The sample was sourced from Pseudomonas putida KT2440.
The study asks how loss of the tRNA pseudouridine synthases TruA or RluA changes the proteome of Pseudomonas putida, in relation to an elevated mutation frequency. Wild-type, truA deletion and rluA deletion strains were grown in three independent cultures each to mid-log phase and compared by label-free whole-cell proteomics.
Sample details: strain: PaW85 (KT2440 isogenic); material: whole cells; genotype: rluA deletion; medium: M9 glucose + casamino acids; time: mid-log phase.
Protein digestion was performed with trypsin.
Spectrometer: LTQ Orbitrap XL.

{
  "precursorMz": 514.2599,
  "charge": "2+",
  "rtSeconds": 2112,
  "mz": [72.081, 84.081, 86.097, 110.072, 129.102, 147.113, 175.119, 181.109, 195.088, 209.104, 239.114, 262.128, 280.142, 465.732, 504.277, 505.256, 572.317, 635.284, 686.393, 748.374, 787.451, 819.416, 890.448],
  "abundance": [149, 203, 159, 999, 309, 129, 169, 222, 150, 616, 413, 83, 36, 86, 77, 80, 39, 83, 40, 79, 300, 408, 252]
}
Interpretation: HAAISAAC[Carbamidomethyl]AR
Confidence: very strong, 99%
Could also be: none
Formula: C41H70N16O13S; Theoretical neutral mass: 1026.5029 Da; Explained intensity: 63%; Taxon: Pseudomonas putida; Neutral mass: 1026.505 Da; Order not fixed by the main ion series: S5-A9
Interpreted peaks: 175.119 (y1); 635.284 (y6); 748.374 (y7); 819.416 (y8); 890.448 (y9); 209.104 (b2); 280.142 (b3); 262.128 (b3-H2O); 181.109 (a2); 505.256 (parent-H2O^2); 86.097 (imm(L/I)); 110.072 (imm(H))